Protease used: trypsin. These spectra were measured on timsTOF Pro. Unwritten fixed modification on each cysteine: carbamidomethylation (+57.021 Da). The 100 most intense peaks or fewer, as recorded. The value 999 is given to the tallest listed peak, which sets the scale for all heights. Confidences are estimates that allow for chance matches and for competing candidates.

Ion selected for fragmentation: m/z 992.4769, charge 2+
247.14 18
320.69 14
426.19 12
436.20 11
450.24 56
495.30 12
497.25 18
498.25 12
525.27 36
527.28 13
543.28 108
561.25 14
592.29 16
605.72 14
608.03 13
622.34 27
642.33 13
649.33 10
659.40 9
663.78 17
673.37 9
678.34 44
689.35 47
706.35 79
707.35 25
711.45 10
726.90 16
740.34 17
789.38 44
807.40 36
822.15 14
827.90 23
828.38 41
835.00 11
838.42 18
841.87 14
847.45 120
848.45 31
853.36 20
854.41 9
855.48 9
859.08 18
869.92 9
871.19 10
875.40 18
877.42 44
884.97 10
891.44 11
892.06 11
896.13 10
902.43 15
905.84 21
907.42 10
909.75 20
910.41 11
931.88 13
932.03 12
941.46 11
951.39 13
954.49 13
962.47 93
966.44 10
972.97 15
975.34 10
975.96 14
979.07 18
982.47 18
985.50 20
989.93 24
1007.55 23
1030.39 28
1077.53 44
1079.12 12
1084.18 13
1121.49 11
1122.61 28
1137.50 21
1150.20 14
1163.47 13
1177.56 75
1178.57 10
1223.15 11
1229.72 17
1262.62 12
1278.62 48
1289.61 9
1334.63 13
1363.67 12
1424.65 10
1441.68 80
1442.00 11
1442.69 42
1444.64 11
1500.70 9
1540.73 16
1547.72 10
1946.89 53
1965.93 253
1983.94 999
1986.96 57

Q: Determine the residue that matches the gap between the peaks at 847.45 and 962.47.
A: The observed gap, 115.02, agrees with the residue mass of aspartate (D), 115.03.

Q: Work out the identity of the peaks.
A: y3 450.24, y5 622.34, y7 847.45, y8 962.47, y10 1177.56, y11 1278.62, y12 1441.68, y13 1540.73, y14++ 827.90, y15++ 877.42, b5 543.28, b6 706.35, b7 807.40, b10 1137.50, y12-NH3 1424.65, b4-H2O 426.19, b5-H2O 525.27, b7-H2O 789.38, precursor 1983.94, b6 M+1 707.35, y7 M+1 848.45, y10 M+1 1178.57, y12 M+1 1442.69

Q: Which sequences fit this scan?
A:
1. ETVNVYTTNDPQTAFQR (prob. 0.99)